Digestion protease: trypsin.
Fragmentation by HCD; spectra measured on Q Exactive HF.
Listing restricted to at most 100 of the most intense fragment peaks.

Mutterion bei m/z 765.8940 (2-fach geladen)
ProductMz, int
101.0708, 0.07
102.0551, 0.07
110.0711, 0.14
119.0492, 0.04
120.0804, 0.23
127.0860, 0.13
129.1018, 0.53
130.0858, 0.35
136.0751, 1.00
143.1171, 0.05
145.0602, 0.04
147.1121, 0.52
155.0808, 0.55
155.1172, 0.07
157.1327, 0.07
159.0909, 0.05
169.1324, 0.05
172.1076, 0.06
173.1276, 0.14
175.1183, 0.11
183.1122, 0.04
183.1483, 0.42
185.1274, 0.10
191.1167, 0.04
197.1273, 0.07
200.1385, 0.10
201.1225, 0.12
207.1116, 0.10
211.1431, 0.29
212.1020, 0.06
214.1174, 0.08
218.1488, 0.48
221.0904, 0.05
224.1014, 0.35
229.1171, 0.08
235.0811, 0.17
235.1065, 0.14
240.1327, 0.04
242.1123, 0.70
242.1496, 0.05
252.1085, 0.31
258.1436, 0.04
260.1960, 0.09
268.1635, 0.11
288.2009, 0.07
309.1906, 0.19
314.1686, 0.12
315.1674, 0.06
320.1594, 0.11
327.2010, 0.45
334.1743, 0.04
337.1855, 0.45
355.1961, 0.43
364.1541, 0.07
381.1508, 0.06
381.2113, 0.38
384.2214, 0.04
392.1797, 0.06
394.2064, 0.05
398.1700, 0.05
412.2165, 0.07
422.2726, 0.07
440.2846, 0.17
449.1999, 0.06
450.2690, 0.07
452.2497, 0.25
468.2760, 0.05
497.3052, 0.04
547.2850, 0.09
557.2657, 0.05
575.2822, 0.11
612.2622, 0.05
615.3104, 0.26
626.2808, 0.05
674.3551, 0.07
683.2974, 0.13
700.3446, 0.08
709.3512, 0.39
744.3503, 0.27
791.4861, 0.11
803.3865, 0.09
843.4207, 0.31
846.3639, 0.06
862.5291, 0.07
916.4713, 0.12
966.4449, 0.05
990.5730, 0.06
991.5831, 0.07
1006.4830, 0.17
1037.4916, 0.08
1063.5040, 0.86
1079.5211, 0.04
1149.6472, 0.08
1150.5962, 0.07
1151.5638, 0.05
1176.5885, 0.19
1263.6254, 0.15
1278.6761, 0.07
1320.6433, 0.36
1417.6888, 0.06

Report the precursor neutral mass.
From (m/z − 1.00728) × 2 we get 1529.773 Da.

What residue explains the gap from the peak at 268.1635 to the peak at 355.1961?
It works out to 87.0326, which fits serine (S) (residue mass 87.0320).

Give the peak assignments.
147.1121 -> y1 +K, 218.1488 -> y2 +A, 381.2113 -> y3 +Y, 452.2497 -> y4 +A, 615.3104 -> y5 +Y, 744.3503 -> y6 +E, 843.4207 -> y7 +V, 1006.4830 -> y8 +Y, 1063.5040 -> y9 +G, 1176.5885 -> y10 +I, 1263.6254 -> y11 +S, 1320.6433 -> y12 +G, 1417.6888 -> y13 +P, 709.3512 -> y13(2+), 211.1431 -> b2 +LP, 268.1635 -> b3 +G, 355.1961 -> b4 +S, 468.2760 -> b5 +I, 916.4713 -> b9, 129.1018 -> y1-18, 130.0858 -> y1-17, 200.1385 -> y2-18, 201.1225 -> y2-17, 700.3446 -> y13-18(2+), 337.1855 -> b4-18, 450.2690 -> b5-18, 183.1483 -> a2, 327.2010 -> a4, 440.2846 -> a5, 127.0860 -> PG-28 internal, 145.0602 -> GS internal, 155.0808 -> PG internal, 207.1116 -> YA-28 internal, 221.0904 -> GY internal, 224.1014 -> PGS-18 internal, 229.1171 -> VE internal, 235.1065 -> YA internal, 240.1327 -> GSI-18 internal, 242.1123 -> PGS internal, 258.1436 -> GSI internal, 315.1674 -> GSIG internal, 320.1594 -> GYV internal, 334.1743 -> IGY internal, 392.1797 -> YVE internal, 398.1700 -> YAY internal, 412.2165 -> PGSIG internal, 449.1999 -> GYVE internal, 575.2822 -> PGSIGY internal, 102.0551 -> immonium E, 136.0751 -> immonium Y

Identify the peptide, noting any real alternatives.
LPGSIGYVEYAYAK, probability 0.99

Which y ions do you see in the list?
y1, y2, y3, y4, y5, y6, y7, y8, y9, y10, y11, y12 and y13.

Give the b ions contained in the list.
b2, b3, b4, b5 and b9.

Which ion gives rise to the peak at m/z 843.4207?
Identity of m/z 843.4207: y7 - the last 7 residues (VEYAYAK), charge 1+.